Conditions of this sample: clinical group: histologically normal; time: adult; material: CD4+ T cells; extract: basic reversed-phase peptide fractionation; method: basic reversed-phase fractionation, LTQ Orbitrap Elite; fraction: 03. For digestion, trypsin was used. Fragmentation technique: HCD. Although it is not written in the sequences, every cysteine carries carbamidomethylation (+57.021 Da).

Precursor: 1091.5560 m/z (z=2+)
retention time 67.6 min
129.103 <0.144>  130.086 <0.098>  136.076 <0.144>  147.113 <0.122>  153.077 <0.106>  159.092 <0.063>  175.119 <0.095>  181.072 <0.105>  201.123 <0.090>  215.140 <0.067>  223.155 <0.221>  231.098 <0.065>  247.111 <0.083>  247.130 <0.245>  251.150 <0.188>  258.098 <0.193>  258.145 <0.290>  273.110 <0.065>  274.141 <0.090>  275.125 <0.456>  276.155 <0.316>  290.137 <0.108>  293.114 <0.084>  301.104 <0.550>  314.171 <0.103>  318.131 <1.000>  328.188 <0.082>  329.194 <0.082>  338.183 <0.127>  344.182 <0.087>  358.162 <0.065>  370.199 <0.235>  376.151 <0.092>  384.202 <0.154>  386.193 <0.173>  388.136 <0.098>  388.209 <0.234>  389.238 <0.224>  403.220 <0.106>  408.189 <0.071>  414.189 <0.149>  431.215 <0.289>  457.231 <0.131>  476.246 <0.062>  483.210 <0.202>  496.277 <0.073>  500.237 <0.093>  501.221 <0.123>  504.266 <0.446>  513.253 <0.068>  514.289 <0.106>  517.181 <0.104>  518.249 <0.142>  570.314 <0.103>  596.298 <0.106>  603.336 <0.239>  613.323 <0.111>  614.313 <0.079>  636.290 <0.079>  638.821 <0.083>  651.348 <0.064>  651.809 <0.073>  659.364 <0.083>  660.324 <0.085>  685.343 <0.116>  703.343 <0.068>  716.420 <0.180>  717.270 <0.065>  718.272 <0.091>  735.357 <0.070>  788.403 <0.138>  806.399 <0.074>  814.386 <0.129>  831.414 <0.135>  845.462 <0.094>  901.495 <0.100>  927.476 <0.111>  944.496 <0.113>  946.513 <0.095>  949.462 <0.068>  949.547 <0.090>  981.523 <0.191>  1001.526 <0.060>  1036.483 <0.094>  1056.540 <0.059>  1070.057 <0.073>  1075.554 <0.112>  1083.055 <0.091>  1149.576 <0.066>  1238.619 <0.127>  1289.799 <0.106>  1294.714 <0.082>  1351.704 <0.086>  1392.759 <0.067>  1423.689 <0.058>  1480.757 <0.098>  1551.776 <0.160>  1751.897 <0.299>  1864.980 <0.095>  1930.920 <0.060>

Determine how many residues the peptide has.
Residues: 18.

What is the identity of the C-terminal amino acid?
K (lysine).

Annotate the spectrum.
147.113 y(1) +K | 276.155 y(2) +E | 389.238 y(3) +I | 504.266 y(4) +D | 603.336 y(5) +V | 716.420 y(6) +L | 845.462 y(7) +E | 946.513 y(8) +T | 1075.554 y(9) +E | 1238.619 y(10) +Y | 1351.704 y(11) +I | 1480.757 y(12) +E | 1551.776 y(13) +A | 1751.897 y(15) +SI | 1864.980 y(16) +I | 1001.526 y(17)²⁺ +H | 181.072 b(1) +(+43.01)-H | 318.131 b(2) +H | 431.215 b(3) +I | 518.249 b(4) +S | 831.414 b(7) +IAE | 944.496 b(8) +I | 129.103 y(1)-H2O | 130.086 y(1)-NH3 | 258.145 y(2)-H2O | 500.237 b(4)-H2O | 613.323 b(5)-H2O | 660.324 b(11)-H2O²⁺ | 153.077 a(1) | 290.137 a(2) | 403.220 a(3) | 201.123 internal IS | 223.155 internal HI-CO | 231.098 internal ET | 251.150 internal HI | 293.114 internal YE | 314.171 internal IAE | 328.188 internal LVD | 338.183 internal HIS | 344.182 internal TEL | 358.162 internal DIE | 457.231 internal ELVD | 136.076 imm(Y)

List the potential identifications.
(+43.01)-HHISIAEIYETELVDIEK
ID confidence: very strong

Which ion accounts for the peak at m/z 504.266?
Identity of m/z 504.266: y(4) - the last 4 residues (DIEK), charge 1+.

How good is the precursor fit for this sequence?
The calculated m/z comes out at 1091.5550, for an error of +1.0 ppm.

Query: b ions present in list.
b1, b2, b3, b4, b7 and b8.